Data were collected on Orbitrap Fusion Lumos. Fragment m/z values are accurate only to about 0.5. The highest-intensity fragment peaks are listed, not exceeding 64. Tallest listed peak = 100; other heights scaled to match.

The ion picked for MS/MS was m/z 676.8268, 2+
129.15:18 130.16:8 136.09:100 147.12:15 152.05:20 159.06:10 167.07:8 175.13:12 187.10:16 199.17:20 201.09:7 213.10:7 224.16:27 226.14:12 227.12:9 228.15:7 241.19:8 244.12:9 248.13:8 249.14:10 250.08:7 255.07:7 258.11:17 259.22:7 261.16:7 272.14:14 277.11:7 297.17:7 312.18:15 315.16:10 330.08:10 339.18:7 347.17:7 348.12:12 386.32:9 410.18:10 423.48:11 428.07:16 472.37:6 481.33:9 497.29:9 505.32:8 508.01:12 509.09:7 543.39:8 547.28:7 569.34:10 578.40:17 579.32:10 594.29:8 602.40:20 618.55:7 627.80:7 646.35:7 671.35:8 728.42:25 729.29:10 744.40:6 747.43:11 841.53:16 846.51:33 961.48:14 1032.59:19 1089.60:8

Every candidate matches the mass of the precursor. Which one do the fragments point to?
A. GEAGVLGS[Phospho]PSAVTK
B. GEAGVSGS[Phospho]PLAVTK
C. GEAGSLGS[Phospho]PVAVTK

Answer: A
Match counts for b and y ions: 8 for A, 6 for B and 6 for C.

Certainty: confident
Fragment assignments:
129.15	y1-H2O
147.12	y1
159.06	a2
187.10	b2
248.13	y2
258.11	b3
297.17	b4-H2O
315.16	b4
347.17	y3
386.32	a5
505.32	y5
602.40	y6
671.35	y7-H3PO4
728.42	y8-H3PO4
729.29	y8-H3PO4 isotope
841.53	y9-H3PO4